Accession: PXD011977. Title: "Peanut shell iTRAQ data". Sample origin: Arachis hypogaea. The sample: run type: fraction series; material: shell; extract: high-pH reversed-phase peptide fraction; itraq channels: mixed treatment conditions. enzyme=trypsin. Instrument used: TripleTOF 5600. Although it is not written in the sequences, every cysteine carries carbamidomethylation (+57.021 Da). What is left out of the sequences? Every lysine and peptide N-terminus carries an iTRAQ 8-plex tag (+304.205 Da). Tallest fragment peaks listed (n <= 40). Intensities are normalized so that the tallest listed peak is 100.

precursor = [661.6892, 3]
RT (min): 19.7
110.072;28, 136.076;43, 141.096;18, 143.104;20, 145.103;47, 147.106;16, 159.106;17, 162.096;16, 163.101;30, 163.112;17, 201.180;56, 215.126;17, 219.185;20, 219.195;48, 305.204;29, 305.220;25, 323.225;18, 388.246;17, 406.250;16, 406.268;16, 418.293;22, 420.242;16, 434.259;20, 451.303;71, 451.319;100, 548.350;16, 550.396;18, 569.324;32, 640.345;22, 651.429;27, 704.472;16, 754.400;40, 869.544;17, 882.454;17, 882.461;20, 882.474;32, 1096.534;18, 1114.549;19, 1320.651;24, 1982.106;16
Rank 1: TYANQMTFATVK (near certain, 99%)
Modified residues: only the fixed ones | Molecular formula: C75[13C]14H143N21[15N]2O25S | Theoretical neutral mass: 1982.0757 Da | Precursor mass error: -15.1 ppm | Matched intensity: 34% | Bond coverage: 8 of 11 | Precursor neutral mass: 1982.046 Da | Order not fixed by the main ion series: A3-N4, M6-T7, F8-A9
Assigned peaks: imm Y 136.076, b1 406.268, y1 451.319, y2 550.396, b2 569.324, y3 651.429, y4-H2O 704.472, b4 754.400, y5 869.544, b5 882.461, b7-H2O 1096.534, b7 1114.549